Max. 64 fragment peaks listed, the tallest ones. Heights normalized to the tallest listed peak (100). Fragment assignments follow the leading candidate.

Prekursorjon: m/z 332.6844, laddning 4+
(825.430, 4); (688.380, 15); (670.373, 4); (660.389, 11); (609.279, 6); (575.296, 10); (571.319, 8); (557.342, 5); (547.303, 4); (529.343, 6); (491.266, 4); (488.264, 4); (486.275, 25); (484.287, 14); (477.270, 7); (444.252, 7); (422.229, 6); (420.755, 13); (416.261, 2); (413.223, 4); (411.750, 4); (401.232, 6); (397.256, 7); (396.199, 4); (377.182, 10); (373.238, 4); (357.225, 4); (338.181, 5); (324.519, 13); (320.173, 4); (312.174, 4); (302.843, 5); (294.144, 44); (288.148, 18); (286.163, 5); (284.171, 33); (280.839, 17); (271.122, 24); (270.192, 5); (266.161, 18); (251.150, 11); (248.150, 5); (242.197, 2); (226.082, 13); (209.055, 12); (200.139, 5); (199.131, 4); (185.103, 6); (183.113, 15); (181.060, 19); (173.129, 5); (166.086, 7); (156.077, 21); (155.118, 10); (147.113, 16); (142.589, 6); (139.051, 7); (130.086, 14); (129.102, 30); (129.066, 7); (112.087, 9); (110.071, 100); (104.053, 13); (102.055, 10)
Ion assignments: y1 (147.11); y2 (284.17); y2++ (142.59); y3 (397.26); y3++ (199.13); y4 (484.29); y5 (571.32); y5++ (286.16); y7++ (420.76); y7+++ (280.84); y8++ (486.28); y8+++ (324.52); y1-H2O (129.10); y1-NH3 (130.09); y2-H2O (266.16); y7-H2O++ (411.75); y8-H2O++ (477.27); b2-H2O (226.08); a1 (102.06); internal RL-CO (242.20); internal LH (251.15); internal RL (270.19); internal MR (288.15); internal SLH-H2O (320.17); internal SLH (338.18); internal RLS (357.23); internal IMR (401.23); internal MRLS (488.26); M immonium (104.05); H immonium (110.07); R-NH3 immonium (112.09)
Ranking: {"ENIMRLSSLHK": "confident"}
Formula: C56H98N18O17S
Matched intensity: 59%
Backbone bonds with an ion: 7 of 10
Observed mass: 1326.708 Da
Residues the ladder does not order: E1-I3, R5-L6

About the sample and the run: Taxonomy: Homo sapiens. Conditions of this sample: method: Q Exactive, LC-MS/MS. Peptides were generated by digestion with trypsin. Spectra were acquired by HCD fragmentation.